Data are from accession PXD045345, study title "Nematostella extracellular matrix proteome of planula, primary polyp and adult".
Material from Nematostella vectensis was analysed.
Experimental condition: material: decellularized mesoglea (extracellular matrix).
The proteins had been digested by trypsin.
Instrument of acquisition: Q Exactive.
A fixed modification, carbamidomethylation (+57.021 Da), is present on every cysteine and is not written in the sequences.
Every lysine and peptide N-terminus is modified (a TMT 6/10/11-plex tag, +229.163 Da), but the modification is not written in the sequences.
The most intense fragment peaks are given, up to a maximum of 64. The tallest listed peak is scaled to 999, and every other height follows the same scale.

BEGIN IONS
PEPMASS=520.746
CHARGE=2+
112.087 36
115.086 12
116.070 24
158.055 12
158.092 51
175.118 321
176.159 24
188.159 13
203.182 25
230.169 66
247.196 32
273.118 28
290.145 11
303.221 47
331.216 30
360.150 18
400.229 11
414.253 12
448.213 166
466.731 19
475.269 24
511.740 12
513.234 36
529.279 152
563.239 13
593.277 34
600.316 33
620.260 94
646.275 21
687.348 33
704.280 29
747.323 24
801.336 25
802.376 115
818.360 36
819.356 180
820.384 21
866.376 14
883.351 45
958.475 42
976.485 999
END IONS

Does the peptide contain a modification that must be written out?
Yes, this peptide carries oxidation on M2.

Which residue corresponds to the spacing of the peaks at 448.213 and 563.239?
The gap amounts to 115.026; the matching residue is aspartate (D) at residue mass 115.027.

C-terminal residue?
Arginine (R)

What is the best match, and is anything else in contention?
TM[+15.9949]DASDR
How sure: 99%

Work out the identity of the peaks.
112.09 [immonium R-NH3], 158.09 [y1-NH3], 175.12 [y1], 230.17 [cleaved tag], 273.12 [y2-NH3], 290.15 [y2], 303.22 [a1], 331.22 [b1], 360.15 [y3-NH3], 414.25 [b2-CH4SO], 448.21 [y4], 511.74 [precursor-H2O^2+], 529.28 [b3-CH4SO], 563.24 [y5], 593.28 [b3], 600.32 [b4-CH4SO], 646.28 [y6-CH4SO], 687.35 [b5-CH4SO], 802.38 [b6-CH4SO], 866.38 [b6]

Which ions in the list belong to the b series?
b1, b3 and b6.

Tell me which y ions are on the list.
y1, y2, y4 and y5.